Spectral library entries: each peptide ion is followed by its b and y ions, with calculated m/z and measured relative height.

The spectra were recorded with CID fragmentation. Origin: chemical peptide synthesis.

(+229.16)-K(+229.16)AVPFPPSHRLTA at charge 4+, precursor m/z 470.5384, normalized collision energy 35
230.648 10 y4++
299.177 20 y5++
329.736 20 b2++
379.270 240 b3++
391.219 30 y7++
407.896 30 y11+++
427.797 50 b4++
431.575 30 y12+++
439.746 240 y8++
501.331 999 b5++
525.989 20 b10+++
549.857 10 b6++
561.806 10 y10++
563.684 30 b11+++
597.347 70 y5
598.384 20 b7++
611.341 10 y11++
641.900 20 b8++
684.379 50 y6
781.432 240 y7
878.484 20 y8

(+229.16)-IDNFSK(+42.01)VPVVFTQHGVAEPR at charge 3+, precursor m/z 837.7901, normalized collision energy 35
272.172 200 y2
343.254 30 b1
401.214 70 y3
447.233 80 y8++
458.281 140 b2
472.251 50 y4
497.757 20 y9++
571.320 240 y5
572.324 110 b3
620.825 110 y11++
636.363 50 b9++
670.359 80 y12++
685.898 40 b10++
719.393 999 b4
765.400 130 y7
806.425 819 b5
809.956 40 b12++
971.025 50 b15++
976.530 400 b6
994.506 170 y9
1020.559 539 b16++
1056.078 130 b17++
1075.599 609 b7
1120.599 539 b18++
1141.575 210 y10
1169.126 40 b19++
1240.643 170 y11
1271.720 30 b9
1436.765 100 y13
1517.857 90 b11
1746.963 50 b13

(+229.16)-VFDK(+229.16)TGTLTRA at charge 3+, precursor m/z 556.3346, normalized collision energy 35
230.648 96 y4++
329.239 58 b1
474.800 115 b4++
476.307 38 b2
525.323 77 b5++
538.835 999 y8++
591.334 384 b3
596.348 38 y9++
604.358 192 b7++
618.357 38 y6
660.900 192 b8++
669.883 327 y10++
711.424 154 b9++
719.405 288 y7

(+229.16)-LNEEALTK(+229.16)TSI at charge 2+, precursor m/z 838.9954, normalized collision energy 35
343.254 192 b1
457.297 96 b2
546.329 19 y8++
586.340 250 b3
610.850 38 y9++
667.872 173 y10++
677.440 250 y4
679.408 480 b8++
715.382 288 b4
729.932 615 b9++
773.448 672 b10++
778.487 365 y5
786.419 999 b5
891.571 154 y6
899.504 173 b6
962.608 269 y7
1000.551 77 b7
1091.651 192 y8
1220.694 96 y9
1334.736 288 y10

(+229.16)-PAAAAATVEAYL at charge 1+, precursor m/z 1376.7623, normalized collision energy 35
398.260 30 b2
469.297 130 b3
540.334 210 b4
611.371 320 b5
682.409 370 b6
766.398 10 y7
783.456 380 b7
882.525 160 b8
1011.567 769 b9
1082.604 999 b10
1245.668 759 b11